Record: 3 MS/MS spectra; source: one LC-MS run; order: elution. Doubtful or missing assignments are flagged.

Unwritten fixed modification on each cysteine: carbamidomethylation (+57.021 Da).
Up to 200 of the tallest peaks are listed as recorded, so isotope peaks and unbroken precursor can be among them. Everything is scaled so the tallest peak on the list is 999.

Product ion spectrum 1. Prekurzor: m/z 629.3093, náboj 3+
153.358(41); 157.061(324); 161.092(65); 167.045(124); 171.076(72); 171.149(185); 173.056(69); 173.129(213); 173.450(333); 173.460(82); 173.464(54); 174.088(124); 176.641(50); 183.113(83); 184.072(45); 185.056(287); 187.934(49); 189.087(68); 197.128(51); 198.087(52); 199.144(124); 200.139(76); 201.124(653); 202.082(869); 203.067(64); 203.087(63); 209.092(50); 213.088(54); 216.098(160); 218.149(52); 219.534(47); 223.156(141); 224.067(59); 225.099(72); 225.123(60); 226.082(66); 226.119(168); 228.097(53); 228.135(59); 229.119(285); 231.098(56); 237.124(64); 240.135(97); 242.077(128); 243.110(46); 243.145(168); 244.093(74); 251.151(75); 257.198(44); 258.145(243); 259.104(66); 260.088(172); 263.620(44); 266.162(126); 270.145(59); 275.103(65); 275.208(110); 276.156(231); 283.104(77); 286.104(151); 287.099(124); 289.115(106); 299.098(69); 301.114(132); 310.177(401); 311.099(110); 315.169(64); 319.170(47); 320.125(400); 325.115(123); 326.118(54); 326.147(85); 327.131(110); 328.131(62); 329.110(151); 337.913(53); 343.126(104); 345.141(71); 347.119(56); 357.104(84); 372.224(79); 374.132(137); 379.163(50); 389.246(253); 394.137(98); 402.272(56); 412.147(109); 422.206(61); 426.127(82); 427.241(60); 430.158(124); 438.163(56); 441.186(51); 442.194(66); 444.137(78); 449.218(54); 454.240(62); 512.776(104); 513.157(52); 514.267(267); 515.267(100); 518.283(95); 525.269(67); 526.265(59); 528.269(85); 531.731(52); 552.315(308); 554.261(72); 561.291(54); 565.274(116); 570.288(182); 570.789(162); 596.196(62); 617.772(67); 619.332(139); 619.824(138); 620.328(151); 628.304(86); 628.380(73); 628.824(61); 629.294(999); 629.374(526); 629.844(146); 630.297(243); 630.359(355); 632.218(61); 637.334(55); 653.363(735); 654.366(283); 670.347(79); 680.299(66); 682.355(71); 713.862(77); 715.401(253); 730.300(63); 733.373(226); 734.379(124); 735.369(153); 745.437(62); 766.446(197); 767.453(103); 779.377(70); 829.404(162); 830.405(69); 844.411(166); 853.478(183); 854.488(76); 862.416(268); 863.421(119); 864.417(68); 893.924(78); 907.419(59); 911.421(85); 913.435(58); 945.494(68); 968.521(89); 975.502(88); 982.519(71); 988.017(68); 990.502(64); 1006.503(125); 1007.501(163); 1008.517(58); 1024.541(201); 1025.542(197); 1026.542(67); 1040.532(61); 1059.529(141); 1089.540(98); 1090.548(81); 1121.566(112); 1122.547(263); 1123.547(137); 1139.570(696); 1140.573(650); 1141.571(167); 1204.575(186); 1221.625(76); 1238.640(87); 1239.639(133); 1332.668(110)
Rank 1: VETSHKN[Deamidated]NIENTELEK
Confidence in the match: 0.80
Also possible: VETSHKNN[Deamidated]IENTELEK (confidence 0.15)
Precursor neutral mass: 1884.906 Da
Peak assignments (top candidate): y2 = 276.156, y3 = 389.246, y4 = 518.283, y5 = 619.332, y6 = 733.373, y7 = 862.416, y8 = 975.502, y9 = 1089.540, y10 = 1204.575, y11 = 1332.668, y12²⁺ = 735.369, y14²⁺ = 829.404, y15²⁺ = 893.924, b2 = 229.119, b5 = 554.261, b6 = 682.355, b8 = 911.421, y2-H2O = 258.145, y7-H2O = 844.411, b7-H2O = 779.377, b9-H2O = 1006.503, a2 = 201.124, a5 = 526.265, internal-TSH = 326.147, internal-ENT-H2O = 327.131, internal-ENT = 345.141, internal-TSHK = 454.240, y6 13C = 734.379, y7 13C = 863.421, y7 13C2 = 864.417, y9 13C = 1090.548

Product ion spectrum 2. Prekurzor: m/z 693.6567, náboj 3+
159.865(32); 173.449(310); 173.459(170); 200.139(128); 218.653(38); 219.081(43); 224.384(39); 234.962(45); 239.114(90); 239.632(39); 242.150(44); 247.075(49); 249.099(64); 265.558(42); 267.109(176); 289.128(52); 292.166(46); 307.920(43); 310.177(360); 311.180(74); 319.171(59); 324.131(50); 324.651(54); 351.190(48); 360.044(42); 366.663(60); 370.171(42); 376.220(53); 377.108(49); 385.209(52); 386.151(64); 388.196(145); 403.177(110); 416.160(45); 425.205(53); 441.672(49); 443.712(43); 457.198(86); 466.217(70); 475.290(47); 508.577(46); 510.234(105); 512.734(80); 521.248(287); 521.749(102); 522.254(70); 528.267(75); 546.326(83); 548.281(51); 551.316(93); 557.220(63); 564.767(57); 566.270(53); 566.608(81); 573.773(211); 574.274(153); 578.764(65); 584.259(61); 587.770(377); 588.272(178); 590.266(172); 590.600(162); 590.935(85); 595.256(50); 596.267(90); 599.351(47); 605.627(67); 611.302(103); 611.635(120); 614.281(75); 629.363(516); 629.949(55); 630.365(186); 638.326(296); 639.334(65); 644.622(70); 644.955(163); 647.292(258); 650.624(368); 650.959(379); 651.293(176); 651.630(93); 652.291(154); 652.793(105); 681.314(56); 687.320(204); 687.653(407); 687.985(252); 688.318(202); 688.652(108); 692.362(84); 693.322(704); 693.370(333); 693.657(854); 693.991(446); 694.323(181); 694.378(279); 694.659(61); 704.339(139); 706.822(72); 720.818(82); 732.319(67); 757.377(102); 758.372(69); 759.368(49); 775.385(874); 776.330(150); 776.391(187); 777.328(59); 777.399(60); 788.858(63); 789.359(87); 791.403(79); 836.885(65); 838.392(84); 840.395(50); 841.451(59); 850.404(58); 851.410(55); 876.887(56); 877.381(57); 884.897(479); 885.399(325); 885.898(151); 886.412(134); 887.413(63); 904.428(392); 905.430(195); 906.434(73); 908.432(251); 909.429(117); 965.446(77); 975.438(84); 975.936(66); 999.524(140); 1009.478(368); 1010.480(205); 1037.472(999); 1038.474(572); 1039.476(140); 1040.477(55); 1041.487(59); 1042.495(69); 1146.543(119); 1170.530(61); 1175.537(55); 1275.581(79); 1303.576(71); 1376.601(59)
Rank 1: MDRVTTFGEHEHGRDYK picked at isotope +1
Confidence in the match: 0.99
Modified residues: none; Chemical formula: C88H132N28O29S; Calculated monoisotopic mass: 2076.9436 Da; Precursor neutral mass: 2077.948 Da (M+1 peak)
Peak assignments: y2 = 310.177, y3 = 425.205, y5 = 638.326, y6 = 775.385, y6²⁺ = 388.196, y7 = 904.428, y8 = 1041.487, y8²⁺ = 521.248, y9 = 1170.530, y10²⁺ = 614.281, y13²⁺ = 788.858, y14²⁺ = 838.392, y15³⁺ = 611.302, b2 = 247.075, b3 = 403.177, b6 = 704.339, b8 = 908.432, b9 = 1037.472, b10²⁺ = 587.770, b11 = 1303.576, b12²⁺ = 720.818, b15²⁺ = 884.897, y2-H2O = 292.166, y6-H2O = 757.377, y7-H2O²⁺ = 443.712, y8-NH3²⁺ = 512.734, y16-NH3²⁺ = 965.446, b3-NH3 = 386.151, b9-H2O²⁺ = 510.234, b10-H2O²⁺ = 578.764, a2 = 219.081, a9 = 1009.478, a11 = 1275.581, parent-H2O³⁺ = 687.320, parent-NH3³⁺ = 687.653, parent³⁺ = 693.322, parent²⁺ = 1039.476, internal-EH-CO = 239.114, internal-EH-H2O = 249.099, internal-EH = 267.109, internal-GEH = 324.131, internal-HGR = 351.190, internal-HGRD = 466.217, y2 13C = 311.180, y8²⁺ 13C = 521.749, y8²⁺ 13C2 = 522.254, b10²⁺ 13C = 588.272, y15³⁺ 13C = 611.635, y5 13C = 639.334, parent-NH3³⁺ 13C = 687.985, parent-NH3³⁺ 13C2 = 688.318, parent-NH3³⁺ 13C3 = 688.652, parent³⁺ 13C = 693.657, parent³⁺ 13C2 = 693.991, parent³⁺ 13C3 = 694.323, y6 13C = 776.391, y6 13C2 = 777.399, y13²⁺ 13C = 789.359, b15²⁺ 13C = 885.399, b15²⁺ 13C2 = 885.898, y7 13C = 905.430, y7 13C2 = 906.434, b8 13C = 909.429, a9 13C = 1010.480, b9 13C = 1038.474, y8 13C = 1042.495

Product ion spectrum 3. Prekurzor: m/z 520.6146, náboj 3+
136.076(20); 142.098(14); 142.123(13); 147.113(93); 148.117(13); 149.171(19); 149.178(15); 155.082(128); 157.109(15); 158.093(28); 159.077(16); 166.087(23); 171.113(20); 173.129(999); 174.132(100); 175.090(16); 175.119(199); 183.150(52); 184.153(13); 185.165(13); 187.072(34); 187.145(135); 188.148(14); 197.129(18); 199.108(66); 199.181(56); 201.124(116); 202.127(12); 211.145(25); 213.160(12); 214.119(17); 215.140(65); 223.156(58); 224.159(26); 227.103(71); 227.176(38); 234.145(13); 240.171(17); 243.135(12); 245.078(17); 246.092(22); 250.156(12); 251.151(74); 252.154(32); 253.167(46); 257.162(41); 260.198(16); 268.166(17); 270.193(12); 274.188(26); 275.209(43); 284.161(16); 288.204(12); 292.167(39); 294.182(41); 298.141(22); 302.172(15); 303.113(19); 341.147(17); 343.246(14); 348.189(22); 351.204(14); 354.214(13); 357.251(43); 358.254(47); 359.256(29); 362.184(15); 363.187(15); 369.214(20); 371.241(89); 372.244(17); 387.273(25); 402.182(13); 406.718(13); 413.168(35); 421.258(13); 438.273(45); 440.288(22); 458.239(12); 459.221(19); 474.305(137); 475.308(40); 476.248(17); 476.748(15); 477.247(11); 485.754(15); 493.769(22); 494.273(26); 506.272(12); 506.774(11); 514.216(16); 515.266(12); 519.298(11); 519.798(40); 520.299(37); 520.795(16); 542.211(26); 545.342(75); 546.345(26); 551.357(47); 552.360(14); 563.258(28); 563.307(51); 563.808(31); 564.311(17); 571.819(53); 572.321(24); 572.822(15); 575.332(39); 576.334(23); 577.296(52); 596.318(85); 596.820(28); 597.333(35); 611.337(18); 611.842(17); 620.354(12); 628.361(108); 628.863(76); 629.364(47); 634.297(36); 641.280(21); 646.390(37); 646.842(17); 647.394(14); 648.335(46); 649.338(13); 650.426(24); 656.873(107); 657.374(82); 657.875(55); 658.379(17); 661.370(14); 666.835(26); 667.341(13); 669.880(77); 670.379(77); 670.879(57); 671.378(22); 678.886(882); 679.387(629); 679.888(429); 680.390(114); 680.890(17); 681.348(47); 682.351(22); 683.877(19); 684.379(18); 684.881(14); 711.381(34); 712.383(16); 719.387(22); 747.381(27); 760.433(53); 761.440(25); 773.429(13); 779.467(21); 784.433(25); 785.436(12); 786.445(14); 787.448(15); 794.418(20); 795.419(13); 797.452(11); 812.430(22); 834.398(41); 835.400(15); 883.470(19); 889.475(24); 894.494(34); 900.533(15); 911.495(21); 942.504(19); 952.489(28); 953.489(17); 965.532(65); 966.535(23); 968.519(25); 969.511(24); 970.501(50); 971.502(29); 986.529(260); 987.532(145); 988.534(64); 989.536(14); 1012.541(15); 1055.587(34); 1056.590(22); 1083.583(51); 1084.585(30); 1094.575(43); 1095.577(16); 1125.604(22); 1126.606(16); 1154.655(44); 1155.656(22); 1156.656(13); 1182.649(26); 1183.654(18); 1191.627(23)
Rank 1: GPITPEADEVLYKK
Confidence in the match: 0.90
Modified residues: none; Chemical formula: C71H114N16O23; Calculated monoisotopic mass: 1558.8243 Da; Precursor neutral mass: 1558.822 Da
Peak assignments: y1 = 147.113, y2 = 275.209, y3 = 438.273, y4 = 551.357, y5 = 650.426, y6 = 779.467, y7 = 894.494, y8 = 965.532, y9 = 1094.575, y10 = 1191.627, y10²⁺ = 596.318, y11²⁺ = 646.842, b2 = 155.082, b3 = 268.166, b4 = 369.214, b3-H2O = 250.156, b4-H2O = 351.204, b6-H2O = 577.296, b7-H2O = 648.335, a3 = 240.171, imm Y = 136.076, y1 13C = 148.117, y4 13C = 552.360, y10²⁺ 13C = 596.820, b7-H2O 13C = 649.338, y8 13C = 966.535, y9 13C = 1095.577

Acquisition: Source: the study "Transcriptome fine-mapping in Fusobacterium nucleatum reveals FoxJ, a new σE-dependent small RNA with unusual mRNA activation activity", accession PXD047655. Material from Fusobacterium nucleatum subsp. nucleatum ATCC 23726 was analysed. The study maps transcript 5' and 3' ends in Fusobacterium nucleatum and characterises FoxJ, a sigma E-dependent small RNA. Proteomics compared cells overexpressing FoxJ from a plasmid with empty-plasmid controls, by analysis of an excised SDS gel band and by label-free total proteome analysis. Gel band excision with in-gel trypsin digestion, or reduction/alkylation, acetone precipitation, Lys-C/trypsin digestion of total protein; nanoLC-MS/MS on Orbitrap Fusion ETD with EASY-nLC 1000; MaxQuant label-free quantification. Recorded for this sample: strain: ATCC 23726; material: cells; genome: NZ_CP028109.1. Protein cleavage by trypsin. Instrument and fragmentation method: Orbitrap Fusion, HCD.